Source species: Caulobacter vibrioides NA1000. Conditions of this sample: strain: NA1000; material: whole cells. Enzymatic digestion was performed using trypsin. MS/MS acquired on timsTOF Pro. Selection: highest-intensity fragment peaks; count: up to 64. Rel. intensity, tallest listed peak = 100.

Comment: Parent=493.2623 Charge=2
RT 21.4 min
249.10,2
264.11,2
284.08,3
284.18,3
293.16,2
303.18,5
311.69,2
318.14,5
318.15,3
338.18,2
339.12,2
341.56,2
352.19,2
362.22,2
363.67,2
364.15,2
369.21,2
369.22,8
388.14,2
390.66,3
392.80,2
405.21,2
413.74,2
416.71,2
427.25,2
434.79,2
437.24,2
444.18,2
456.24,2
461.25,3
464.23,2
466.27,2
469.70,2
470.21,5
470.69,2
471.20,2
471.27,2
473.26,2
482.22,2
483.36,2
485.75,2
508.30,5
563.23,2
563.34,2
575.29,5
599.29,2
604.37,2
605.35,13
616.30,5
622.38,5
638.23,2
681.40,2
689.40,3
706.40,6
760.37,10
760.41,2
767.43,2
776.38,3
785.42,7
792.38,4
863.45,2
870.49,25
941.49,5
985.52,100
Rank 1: DFTPRPPR (confidence 99%)
Modified residues: none; Monoisotopic mass: 984.5141 Da; Share of listed intensity explained: 57%; Bonds covered: 4 of 7; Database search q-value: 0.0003; Protein: DEAD-box RNA helicase-like protein (CCNA_01546, A0A0H3C896); Location: 556-563; Organism: Caulobacter vibrioides; Measured neutral mass: 984.510 Da
Fragment ions: y5-NH3^2+ at 303.18, y5^2+ at 311.69, y3-NH3 at 352.19, y6^2+ at 362.22, b3 at 364.15, y3 at 369.22, y4-NH3 at 508.30, b5-H2O at 599.29, y5-NH3 at 605.35, y5 at 622.38, y6-NH3 at 706.40, y7 at 870.49, parent at 985.52